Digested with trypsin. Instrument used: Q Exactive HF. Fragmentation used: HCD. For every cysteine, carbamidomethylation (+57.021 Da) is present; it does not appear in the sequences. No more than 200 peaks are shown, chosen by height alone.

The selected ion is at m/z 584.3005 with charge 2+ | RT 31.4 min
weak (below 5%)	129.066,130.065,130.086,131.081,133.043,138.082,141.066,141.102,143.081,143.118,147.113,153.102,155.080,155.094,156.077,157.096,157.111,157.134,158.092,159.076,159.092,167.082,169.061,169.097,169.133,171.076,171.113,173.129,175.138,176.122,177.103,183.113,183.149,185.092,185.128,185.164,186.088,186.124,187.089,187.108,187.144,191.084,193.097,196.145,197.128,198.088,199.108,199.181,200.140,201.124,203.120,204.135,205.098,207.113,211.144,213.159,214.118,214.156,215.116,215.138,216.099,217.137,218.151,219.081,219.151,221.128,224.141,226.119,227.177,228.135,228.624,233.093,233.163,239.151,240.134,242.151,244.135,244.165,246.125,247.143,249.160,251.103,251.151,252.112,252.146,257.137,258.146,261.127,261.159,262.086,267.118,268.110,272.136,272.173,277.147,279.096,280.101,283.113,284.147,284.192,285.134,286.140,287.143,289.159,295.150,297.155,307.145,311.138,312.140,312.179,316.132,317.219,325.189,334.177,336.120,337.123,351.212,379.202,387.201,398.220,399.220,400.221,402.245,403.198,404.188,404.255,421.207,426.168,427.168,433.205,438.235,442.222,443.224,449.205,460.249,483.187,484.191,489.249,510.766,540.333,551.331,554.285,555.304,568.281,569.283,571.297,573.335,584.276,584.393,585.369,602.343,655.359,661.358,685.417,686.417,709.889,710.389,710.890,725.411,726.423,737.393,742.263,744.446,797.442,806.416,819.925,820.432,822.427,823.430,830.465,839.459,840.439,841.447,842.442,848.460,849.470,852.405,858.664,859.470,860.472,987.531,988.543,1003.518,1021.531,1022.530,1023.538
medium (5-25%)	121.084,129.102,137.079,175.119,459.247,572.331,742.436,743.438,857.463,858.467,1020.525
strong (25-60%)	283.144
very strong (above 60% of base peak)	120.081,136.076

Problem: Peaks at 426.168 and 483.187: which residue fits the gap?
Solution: Spacing 57.019 -> glycine (G), residue mass 57.021.

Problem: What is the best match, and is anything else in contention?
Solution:
1. FYDGLIFHR - very strong, 99%

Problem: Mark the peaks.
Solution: 175.12 -> y1+; 312.18 -> y2+; 459.25 -> y3+; 572.33 -> y4+; 685.42 -> y5+; 742.44 -> y6+; 857.46 -> y7+; 1020.53 -> y8+; 510.77 -> y8++; 311.14 -> b2+; 426.17 -> b3+; 483.19 -> b4+; 158.09 -> y1-NH3+; 295.15 -> y2-NH3+; 442.22 -> y3-NH3+; 555.30 -> y4-NH3+; 725.41 -> y6-NH3+; 839.46 -> y7-H2O+; 840.44 -> y7-NH3+; 283.14 -> a2+; 199.18 -> int. LI-CO; 227.18 -> int. LI; 233.16 -> int. IF-CO; 251.10 -> int. YD-CO; 257.14 -> int. FH-CO; 261.16 -> int. IF; 279.10 -> int. YD; 285.13 -> int. FH; 286.14 -> int. DGL; 336.12 -> int. YDG; 398.22 -> int. IFH; 449.21 -> int. YDGL; 120.08 -> Imm-F; 136.08 -> Imm-Y; 121.08 -> Imm-F 13C; 137.08 -> Imm-Y 13C; 138.08 -> Imm-Y 13C2; 176.12 -> y1+ 13C; 280.10 -> int. YD 13C; 284.15 -> a2+ 13C; 287.14 -> int. DGL 13C; 312.14 -> b2+ 13C; 337.12 -> int. YDG 13C; 427.17 -> b3+ 13C; 443.22 -> y3-NH3+ 13C; 460.25 -> y3+ 13C; 484.19 -> b4+ 13C; 573.34 -> y4+ 13C; 686.42 -> y5+ 13C; 743.44 -> y6+ 13C; 744.45 -> y6+ 13C2; 841.45 -> y7-NH3+ 13C; 858.47 -> y7+ 13C; 859.47 -> y7+ 13C2; 860.47 -> y7+ 13C3; 1021.53 -> y8+ 13C; 1022.53 -> y8+ 13C2; 1023.54 -> y8+ 13C3
Likely also present: IGYPSMVRPSYVLGGR (3+, m/z 584.65): 171.11 -> b2+; 289.16 -> y3+; 334.18 -> b3+; 402.25 -> y4+; 848.46 -> y8+